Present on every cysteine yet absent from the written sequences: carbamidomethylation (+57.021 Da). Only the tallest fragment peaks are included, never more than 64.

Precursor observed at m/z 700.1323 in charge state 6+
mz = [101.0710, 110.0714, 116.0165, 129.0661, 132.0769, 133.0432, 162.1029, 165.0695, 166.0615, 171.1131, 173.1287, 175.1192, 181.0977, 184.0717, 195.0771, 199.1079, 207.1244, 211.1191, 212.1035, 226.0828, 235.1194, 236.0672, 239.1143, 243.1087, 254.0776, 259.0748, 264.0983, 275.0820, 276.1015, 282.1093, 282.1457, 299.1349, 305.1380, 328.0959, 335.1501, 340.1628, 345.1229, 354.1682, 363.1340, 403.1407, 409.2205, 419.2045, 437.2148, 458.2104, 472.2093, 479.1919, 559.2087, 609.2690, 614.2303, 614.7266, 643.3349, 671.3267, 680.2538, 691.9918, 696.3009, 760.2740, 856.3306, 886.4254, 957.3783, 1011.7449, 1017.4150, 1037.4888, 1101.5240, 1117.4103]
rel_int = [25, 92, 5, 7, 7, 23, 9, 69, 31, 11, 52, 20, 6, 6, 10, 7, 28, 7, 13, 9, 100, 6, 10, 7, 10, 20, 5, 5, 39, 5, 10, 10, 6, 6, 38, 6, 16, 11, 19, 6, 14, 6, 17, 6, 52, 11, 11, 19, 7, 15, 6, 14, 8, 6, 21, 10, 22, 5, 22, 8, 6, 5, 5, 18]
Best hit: M[Oxidation]QSLPTTHPHPHSSSRPQSHTSNQCNQCTCSHHCR - probable, 90%
PTMs: oxidation on M1
Formula: C164H255N63O58S5
Mass error: -1.0 ppm
Explained intensity: 71%
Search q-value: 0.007
Source protein: Nuclear transition protein 2 (Tnp2, P11378)
Species: Mus musculus
Precursor neutral mass: 4194.750 Da
Identified fragments:
101.0710 Q immonium
110.0714 H immonium
133.0432 C(cam) immonium
171.1131 int. PT-CO
175.1192 y1
181.0977 int. PT-H2O
199.1079 int. PT
207.1244 int. HP-CO
211.1191 int. TH-CO
212.1035 b2-CH4SO
235.1194 int. HP
239.1143 int. TH
243.1087 int. NQ
259.0748 b2-NH3
275.0820 int. CN
276.1015 b2
299.1349 b3-CH4SO
305.1380 y4²⁺
335.1501 y2
340.1628 int. TTH
345.1229 b3-H2O
363.1340 b3
403.1407 int. NQC
437.2148 int. PTTH
458.2104 b4-H2O
472.2093 y3
479.1919 y7²⁺
559.2087 y8²⁺
609.2690 y4
614.2303 y9-H2O²⁺
614.7266 y9-NH3²⁺
671.3267 int. PTTHPH
680.2538 y10²⁺
696.3009 y5
760.2740 y11²⁺
856.3306 y6
957.3783 y7
1017.4150 y25³⁺
1117.4103 y8

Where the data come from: The biological source of the sample is Mus musculus. Sample details: material: testis. The enzyme used for digestion was trypsin. Instrument used: LTQ Orbitrap Velos.